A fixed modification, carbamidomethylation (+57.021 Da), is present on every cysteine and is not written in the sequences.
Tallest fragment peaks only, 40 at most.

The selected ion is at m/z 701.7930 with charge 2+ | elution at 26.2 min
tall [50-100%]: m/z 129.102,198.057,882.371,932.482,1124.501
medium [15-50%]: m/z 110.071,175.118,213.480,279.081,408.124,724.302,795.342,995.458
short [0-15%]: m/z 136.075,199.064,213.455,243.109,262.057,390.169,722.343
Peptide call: MM[Oxidation]ELSANSSCTR - high, 85%; or M[Oxidation]MELSANSSCTR - very low, 10%
The doubt is over which residue is modified.
Mods: oxidation on M2; Theoretical neutral mass: 1401.5687 Da; Precursor mass error: +2.0 ppm; Matched intensity: 50%; Cleavages seen: 6 of 11; Protein: Innexin (inx, A0A9D4KCZ9); Protein positions: 325-336; Neutral mass: 1401.571 Da
Peaks accounted for, assuming the first: y1 (175.12), b2 (279.08), int M[Oxidation]EL (390.17), b3 (408.12), y6 (724.30), y7 (795.34), y8 (882.37), y9 (995.46), y10 (1124.50)

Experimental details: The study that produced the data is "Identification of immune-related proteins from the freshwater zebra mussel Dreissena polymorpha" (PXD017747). Species: Dreissena polymorpha. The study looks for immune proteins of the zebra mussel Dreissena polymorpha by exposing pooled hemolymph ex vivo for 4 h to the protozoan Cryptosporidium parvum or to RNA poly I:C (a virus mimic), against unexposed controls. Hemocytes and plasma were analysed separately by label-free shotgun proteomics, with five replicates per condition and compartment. The peptides result from digestion with trypsin. Spectra were acquired on Q Exactive HF.